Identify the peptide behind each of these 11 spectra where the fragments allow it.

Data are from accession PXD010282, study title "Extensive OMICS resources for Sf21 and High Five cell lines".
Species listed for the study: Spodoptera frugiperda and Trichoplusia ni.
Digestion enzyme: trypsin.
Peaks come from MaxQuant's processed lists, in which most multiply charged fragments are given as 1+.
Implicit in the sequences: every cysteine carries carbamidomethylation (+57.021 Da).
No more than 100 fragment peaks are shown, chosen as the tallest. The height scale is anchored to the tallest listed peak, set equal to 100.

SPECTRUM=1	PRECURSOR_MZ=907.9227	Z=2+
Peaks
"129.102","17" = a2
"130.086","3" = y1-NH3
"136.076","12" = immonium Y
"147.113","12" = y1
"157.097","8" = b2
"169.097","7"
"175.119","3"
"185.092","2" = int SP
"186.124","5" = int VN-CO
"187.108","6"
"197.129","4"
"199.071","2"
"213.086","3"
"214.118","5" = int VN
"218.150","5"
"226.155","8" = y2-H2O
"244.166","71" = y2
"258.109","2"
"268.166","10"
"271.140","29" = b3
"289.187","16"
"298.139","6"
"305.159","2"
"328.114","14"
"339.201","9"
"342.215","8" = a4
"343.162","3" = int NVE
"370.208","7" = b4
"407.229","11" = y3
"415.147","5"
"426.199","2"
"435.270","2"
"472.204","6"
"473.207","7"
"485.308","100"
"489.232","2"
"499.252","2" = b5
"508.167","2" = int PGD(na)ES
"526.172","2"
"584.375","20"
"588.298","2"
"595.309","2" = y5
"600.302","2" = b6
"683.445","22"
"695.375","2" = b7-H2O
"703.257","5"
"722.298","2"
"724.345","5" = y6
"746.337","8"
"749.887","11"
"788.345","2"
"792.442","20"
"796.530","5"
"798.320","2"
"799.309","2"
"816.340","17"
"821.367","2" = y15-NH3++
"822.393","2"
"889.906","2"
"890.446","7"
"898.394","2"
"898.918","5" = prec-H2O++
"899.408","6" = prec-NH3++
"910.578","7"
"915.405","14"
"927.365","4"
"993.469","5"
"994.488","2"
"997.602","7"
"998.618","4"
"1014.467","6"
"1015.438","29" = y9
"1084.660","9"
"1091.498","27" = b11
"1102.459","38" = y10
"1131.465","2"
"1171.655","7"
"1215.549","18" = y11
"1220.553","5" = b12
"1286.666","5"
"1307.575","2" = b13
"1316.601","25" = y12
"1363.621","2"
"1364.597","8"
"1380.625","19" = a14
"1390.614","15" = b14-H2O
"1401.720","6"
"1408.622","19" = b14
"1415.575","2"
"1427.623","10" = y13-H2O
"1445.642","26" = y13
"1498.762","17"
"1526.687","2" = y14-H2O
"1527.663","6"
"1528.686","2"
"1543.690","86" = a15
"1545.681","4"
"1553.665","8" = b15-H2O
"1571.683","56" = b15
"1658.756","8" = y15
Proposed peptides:
1. GVNVETISPGDESTYPK + a sodium ion in place of a proton (+21.982 Da) (site open) (confidence 90%)
Observed mass: 1813.831 Da

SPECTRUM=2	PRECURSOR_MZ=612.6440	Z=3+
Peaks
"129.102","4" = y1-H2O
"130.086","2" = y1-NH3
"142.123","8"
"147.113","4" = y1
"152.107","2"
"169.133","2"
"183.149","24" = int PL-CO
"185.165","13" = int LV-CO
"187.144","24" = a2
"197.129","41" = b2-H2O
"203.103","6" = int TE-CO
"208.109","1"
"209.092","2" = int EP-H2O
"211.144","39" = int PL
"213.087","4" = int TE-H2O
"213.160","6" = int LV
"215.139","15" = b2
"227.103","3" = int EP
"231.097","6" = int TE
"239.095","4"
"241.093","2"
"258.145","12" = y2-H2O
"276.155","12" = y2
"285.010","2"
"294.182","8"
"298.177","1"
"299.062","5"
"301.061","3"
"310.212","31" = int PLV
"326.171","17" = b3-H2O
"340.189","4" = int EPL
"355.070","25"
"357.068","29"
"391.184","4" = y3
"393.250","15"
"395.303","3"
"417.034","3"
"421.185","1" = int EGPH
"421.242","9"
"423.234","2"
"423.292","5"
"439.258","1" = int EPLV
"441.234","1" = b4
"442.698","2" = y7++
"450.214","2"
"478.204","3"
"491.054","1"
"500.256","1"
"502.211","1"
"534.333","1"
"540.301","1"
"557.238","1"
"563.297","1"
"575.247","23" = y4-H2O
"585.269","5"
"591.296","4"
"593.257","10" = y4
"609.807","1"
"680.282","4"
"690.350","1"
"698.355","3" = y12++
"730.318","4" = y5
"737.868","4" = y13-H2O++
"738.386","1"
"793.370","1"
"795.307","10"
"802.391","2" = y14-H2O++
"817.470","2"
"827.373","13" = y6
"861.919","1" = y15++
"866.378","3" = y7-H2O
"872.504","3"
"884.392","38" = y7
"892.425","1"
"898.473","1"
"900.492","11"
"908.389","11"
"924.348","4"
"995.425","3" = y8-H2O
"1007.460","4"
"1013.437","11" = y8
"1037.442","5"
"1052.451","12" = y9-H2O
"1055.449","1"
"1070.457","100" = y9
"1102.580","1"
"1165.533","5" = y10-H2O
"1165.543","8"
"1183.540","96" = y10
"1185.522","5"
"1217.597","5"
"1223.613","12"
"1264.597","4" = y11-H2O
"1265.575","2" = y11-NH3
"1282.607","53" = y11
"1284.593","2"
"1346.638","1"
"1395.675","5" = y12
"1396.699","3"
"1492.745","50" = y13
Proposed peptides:
1. ITEPLVLGEGPHW(ox)DEK (confidence 90%)
Chemical formula: C83H126N20O27
Precursor error: +0.0 ppm
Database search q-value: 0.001
Protein: Regucalcin (LOC113500261, A0A7E5W7X7)
Observed mass: 1834.910 Da

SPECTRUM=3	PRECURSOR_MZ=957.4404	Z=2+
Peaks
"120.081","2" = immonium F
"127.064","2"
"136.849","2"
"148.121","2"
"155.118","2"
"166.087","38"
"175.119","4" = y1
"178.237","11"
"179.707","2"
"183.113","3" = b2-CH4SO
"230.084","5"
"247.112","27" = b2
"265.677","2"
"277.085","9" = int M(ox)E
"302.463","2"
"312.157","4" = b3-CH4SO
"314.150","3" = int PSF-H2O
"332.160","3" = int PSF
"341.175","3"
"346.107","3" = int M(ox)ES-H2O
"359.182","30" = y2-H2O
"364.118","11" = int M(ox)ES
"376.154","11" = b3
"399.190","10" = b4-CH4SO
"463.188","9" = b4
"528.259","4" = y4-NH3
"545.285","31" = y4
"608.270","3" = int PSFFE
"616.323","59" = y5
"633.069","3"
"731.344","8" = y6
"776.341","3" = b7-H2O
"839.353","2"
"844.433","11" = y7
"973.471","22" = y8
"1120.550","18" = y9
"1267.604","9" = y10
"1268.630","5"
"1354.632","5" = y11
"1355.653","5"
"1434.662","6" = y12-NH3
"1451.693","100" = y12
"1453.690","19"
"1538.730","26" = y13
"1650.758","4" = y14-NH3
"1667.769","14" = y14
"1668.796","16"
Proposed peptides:
1. VM(ox)ESPSFFELDAPAW(ox)R (confidence 60%)
2. VM(ox)ESPSFFELDAP(ox)AWR (confidence 15%)
3. something else (confidence 25%)
Observed mass: 1912.866 Da

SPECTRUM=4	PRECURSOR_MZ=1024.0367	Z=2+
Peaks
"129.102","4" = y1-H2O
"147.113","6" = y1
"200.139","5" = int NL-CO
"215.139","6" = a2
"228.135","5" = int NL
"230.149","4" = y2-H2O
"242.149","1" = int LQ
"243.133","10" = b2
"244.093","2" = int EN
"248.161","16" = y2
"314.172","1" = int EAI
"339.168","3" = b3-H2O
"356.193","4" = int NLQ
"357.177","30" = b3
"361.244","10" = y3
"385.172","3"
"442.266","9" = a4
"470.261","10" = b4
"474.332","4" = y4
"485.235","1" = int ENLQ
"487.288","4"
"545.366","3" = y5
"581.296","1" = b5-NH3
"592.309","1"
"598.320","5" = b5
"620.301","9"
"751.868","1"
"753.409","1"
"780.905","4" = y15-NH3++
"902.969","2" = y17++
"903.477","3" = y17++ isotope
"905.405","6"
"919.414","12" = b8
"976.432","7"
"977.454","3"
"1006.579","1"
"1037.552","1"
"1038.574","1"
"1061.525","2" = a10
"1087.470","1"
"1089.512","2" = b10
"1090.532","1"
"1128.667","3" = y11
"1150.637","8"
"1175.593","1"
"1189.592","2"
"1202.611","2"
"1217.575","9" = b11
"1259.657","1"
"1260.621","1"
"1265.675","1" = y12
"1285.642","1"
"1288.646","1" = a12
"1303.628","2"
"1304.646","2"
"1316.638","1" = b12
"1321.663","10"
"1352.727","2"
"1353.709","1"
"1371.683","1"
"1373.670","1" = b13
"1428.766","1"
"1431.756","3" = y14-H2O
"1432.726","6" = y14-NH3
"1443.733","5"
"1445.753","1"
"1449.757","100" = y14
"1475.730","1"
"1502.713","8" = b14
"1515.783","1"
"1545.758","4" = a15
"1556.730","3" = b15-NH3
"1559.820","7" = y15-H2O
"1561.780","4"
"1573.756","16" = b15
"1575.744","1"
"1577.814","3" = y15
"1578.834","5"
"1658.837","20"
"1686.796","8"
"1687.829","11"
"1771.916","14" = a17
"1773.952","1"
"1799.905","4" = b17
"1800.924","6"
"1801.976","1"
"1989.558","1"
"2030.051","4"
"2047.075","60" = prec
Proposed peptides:
1. LENLQPSDLGQVGEAIITK and a sodium ion in place of a proton (+21.982 Da), position not fixed by the fragments (confidence 90%)
Observed mass: 2046.059 Da

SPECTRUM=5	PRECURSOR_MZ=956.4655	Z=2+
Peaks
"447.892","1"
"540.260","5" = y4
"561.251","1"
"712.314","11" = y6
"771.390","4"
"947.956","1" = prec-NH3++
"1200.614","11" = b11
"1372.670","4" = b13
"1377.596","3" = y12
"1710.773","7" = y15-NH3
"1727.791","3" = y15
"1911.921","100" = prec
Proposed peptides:
1. ALPPRPQPMPN(deam)GDMFSR (confidence 90%)
Chemical formula: C83H130N24O24S2
Precursor error: +1.7 ppm
Protein: RNA-binding protein 4.1-like isoform X1 (LOC113504925, A0A7E5WR67)
Observed mass: 1910.916 Da

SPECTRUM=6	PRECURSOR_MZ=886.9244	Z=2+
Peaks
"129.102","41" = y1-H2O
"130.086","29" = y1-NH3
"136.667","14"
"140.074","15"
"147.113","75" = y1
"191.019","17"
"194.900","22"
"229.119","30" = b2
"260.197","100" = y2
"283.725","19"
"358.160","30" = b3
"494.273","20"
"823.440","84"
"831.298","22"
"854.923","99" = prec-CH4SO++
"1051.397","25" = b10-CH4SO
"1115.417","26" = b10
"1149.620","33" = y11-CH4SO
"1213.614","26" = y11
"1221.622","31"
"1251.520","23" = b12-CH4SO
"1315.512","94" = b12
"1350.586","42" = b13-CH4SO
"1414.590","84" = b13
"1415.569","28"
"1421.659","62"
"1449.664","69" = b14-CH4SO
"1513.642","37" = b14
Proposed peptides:
1. LDEMAAEM(ox)ADSIVVLK + a sodium ion in place of a proton (+21.982 Da) (site open) (confidence 90%)
Observed mass: 1771.834 Da

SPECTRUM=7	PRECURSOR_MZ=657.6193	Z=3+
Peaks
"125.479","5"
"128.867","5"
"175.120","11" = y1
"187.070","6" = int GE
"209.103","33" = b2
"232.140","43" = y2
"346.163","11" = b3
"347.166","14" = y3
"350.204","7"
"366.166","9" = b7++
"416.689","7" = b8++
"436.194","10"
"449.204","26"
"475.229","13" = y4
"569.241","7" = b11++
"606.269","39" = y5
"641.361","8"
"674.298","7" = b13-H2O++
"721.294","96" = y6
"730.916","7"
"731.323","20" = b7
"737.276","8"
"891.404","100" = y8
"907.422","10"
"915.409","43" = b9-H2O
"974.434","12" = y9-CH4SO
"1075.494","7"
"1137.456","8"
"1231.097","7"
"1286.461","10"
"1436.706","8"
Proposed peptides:
1. AHHAQGETTM(ox)GLDMQN(deam)GR (confidence 99%)
Chemical formula: C77H123N27O30S2
Precursor error: -0.5 ppm
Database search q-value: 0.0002
Observed mass: 1969.836 Da

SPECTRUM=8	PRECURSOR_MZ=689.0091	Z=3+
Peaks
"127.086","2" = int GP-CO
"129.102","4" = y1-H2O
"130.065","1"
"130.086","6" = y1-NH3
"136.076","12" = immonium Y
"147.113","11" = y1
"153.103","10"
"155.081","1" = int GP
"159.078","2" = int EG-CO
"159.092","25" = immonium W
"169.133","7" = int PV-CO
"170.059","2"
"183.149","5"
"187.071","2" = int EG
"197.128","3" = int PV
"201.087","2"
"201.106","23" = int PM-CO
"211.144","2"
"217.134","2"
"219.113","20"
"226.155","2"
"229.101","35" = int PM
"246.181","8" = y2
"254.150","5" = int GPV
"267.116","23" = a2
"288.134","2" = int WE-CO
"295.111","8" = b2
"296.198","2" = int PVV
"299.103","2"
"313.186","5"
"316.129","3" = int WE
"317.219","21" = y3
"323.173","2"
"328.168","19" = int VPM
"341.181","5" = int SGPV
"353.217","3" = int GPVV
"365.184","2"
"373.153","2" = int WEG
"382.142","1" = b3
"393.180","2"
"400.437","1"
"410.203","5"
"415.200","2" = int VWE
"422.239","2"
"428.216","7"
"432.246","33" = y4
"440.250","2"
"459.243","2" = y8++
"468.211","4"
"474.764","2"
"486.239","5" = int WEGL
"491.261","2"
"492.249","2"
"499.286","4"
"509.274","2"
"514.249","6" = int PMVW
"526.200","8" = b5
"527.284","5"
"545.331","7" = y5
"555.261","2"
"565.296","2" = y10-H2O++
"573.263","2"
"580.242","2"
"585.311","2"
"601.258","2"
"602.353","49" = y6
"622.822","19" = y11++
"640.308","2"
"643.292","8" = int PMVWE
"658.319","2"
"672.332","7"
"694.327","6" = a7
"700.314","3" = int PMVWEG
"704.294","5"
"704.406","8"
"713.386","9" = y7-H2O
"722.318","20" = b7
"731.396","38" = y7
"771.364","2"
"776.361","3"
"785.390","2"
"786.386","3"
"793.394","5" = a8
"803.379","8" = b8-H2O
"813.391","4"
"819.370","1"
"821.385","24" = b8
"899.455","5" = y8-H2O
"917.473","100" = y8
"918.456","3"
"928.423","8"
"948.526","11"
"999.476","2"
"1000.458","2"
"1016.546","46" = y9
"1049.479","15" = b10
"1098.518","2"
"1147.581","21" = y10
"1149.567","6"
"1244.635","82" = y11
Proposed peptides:
1. YMSSGPVVPMVWEGLN(deam)AVK (confidence 99%)
Chemical formula: C94H145N21O27S2
Precursor error: -0.3 ppm
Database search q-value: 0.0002
Observed mass: 2064.005 Da

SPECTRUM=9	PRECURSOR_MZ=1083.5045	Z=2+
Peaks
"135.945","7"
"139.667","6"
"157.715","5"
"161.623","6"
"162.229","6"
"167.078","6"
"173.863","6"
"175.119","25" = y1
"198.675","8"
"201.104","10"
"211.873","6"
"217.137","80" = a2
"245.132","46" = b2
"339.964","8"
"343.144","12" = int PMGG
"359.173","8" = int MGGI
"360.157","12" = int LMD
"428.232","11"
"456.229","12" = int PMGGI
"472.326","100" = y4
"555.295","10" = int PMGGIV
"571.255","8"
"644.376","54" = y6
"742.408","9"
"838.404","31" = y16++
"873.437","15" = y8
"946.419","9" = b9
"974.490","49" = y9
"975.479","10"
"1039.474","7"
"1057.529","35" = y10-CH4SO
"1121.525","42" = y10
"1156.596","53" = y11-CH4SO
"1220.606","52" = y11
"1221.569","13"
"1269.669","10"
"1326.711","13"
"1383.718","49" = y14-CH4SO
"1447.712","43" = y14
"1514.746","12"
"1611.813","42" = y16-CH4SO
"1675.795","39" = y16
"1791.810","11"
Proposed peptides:
1. MLMDPMGGIVM(ox)TNDGN(deam)AILR (confidence 98%)
Chemical formula: C89H152N24O30S4
Precursor error: -2.1 ppm
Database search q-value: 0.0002
Observed mass: 2164.994 Da

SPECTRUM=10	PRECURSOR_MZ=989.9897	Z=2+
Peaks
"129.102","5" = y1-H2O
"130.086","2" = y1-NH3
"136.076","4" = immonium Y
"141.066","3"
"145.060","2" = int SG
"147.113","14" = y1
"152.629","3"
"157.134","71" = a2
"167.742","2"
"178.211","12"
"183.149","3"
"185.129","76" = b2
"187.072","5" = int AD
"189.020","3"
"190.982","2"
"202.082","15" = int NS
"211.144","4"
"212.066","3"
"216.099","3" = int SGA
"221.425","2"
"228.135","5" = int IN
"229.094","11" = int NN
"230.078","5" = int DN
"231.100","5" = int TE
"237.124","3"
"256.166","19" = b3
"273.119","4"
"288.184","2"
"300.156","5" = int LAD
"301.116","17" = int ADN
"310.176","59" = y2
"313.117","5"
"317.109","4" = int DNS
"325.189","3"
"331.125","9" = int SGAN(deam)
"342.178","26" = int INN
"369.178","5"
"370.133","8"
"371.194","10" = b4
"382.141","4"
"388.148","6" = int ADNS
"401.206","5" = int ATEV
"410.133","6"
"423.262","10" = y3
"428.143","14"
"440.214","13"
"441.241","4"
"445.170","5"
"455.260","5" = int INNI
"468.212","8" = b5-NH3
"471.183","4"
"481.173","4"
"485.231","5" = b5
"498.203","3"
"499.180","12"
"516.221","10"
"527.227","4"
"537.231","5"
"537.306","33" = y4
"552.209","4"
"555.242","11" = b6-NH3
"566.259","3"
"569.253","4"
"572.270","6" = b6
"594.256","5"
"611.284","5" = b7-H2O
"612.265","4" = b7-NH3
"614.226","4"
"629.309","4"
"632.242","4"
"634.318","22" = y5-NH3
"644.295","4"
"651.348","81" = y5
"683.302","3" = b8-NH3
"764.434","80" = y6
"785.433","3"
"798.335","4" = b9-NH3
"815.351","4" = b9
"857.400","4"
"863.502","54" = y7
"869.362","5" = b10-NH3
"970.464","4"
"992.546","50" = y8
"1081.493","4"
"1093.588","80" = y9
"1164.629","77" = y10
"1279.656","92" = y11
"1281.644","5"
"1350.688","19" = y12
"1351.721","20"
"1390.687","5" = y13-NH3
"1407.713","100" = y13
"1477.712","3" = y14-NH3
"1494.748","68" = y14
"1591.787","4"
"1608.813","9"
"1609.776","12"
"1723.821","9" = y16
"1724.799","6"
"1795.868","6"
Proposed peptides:
1. ALADNSGAN(deam)ATEVINNIYK (confidence 99%)
Chemical formula: C84H135N23O32
Precursor error: +0.3 ppm
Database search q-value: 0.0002
Protein: T-complex protein 1 subunit theta (LOC113498305, A0A7E5W0E1)
Observed mass: 1977.965 Da

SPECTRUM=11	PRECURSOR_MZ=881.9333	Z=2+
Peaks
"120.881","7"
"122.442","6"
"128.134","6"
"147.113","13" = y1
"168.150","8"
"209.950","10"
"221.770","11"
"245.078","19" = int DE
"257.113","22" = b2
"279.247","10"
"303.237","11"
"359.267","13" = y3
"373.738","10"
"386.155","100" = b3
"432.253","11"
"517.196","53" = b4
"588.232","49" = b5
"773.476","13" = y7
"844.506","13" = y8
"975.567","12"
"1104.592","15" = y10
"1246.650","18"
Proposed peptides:
1. (fo)-LDEMAAEMADSIVVLK (confidence 90%)
Chemical formula: C75H127N17O27S2
Precursor error: -0.5 ppm
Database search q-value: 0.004
Observed mass: 1761.852 Da